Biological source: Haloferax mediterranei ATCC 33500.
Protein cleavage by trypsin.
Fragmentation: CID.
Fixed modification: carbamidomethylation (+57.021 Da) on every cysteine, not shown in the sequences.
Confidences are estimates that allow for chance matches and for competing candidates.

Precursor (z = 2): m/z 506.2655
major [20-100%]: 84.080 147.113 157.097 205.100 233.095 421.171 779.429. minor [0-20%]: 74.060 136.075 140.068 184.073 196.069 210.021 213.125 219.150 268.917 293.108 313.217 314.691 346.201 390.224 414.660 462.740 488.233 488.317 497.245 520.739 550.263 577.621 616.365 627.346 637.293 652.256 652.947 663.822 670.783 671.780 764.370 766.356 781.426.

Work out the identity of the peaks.
a2 (205.100); b2 (233.095); y6 (779.429); imm K-17 (84.080); y1 (147.113); YEQ internal (421.171); a1 (74.060); y5 (616.365); b6 (766.356); imm Y (136.075); y6(2+) (390.224)

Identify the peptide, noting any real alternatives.
TMYEQLVK (confidence 90%)

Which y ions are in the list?
y1, y5 and y6.